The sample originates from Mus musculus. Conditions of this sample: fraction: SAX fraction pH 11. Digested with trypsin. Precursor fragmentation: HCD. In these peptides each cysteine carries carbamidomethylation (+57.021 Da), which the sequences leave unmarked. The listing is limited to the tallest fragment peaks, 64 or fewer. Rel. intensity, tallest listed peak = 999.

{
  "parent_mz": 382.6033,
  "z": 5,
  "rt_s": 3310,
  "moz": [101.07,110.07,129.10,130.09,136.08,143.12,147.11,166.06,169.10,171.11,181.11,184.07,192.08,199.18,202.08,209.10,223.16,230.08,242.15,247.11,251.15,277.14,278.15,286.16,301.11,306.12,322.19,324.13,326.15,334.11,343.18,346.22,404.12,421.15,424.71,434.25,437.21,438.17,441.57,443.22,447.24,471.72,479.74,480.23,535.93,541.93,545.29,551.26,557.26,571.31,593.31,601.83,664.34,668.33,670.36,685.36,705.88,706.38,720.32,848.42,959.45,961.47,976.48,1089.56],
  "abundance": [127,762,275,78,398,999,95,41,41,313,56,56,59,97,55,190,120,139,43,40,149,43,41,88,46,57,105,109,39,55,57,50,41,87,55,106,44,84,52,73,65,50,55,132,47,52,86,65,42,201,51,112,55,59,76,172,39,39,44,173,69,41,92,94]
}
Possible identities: {"VAVNDAHLLQYNHRMK": 0.99}
Calculated monoisotopic mass: 1907.9788 Da | Matched intensity: 82% | Bonds covered: 12 of 15 | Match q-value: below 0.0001 | Measured neutral mass: 1907.980 Da
Identified fragments: 101.07 immonium Q, 110.07 immonium H, 129.10 y(1)-18, 130.09 y(1)-17, 136.08 immonium Y, 143.12 a(2), 147.11 y(1), 171.11 b(2), 181.11 internal AH-28, 202.08 internal ND-28, 209.10 internal AH, 223.16 internal HL-28, 230.08 internal ND, 242.15 internal LQ, 251.15 internal HL, 278.15 y(2), 286.16 y(4)^2, 301.11 internal NDA, 322.19 internal AHL, 324.13 internal DAH, 343.18 y(5)^2, 424.71 y(6)^2, 434.25 y(3), 437.21 internal DAHL, 438.17 internal NDAH, 447.24 y(10)^3, 480.23 y(7)-17^2, 545.29 y(8)^2, 571.31 y(4), 593.31 y(9)-17^2, 601.83 y(9)^2, 668.33 y(5)-17, 670.36 y(10)^2, 685.36 y(5), 705.88 y(11)^2, 706.38 y(11)^2 isotope, 848.42 y(6), 959.45 y(7)-17, 976.48 y(7), 1089.56 y(8)